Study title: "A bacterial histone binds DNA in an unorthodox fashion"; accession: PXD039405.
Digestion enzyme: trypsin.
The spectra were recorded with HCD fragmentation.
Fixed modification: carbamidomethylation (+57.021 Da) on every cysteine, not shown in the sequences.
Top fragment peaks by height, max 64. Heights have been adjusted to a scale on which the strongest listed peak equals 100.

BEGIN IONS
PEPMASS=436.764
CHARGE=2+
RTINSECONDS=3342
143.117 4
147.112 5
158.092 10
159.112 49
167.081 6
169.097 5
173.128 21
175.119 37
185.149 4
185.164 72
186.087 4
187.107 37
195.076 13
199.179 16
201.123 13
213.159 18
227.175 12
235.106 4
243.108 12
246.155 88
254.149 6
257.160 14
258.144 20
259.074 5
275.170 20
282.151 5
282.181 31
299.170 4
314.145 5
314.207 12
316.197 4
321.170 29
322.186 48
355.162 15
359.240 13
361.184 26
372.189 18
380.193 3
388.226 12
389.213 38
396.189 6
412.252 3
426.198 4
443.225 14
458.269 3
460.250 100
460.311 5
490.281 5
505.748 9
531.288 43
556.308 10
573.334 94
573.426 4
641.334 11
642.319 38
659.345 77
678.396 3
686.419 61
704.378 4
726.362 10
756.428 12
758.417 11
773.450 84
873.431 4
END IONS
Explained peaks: y1 = 147.112, y2 = 275.170, y3 = 389.213, y4 = 460.250, y5 = 573.334, y6 = 686.419, y7 = 773.450, b2 = 187.107, y2-18 = 257.160, y2-17 = 258.144, y3-17 = 372.189, y4-17 = 443.225, y5-17 = 556.308, y7-17 = 756.428, b2-18 = 169.097, b3-18 = 282.181, a2 = 159.112, internal AN-28 = 158.092, internal SL-28 = 173.128, internal AN = 186.087, internal LL-28 = 199.179, internal SL = 201.123, internal LL = 227.175, internal NQ = 243.108, internal LAN = 299.170, internal ANQ = 314.145, internal SLL = 314.207, internal LLAN = 412.252
Interpretation: VSLLANQK
Probability correct: 0.99
Alternatives: none
Formula: C38H69N11O12
Matched intensity: 53%
Cleavages seen: 7 of 7
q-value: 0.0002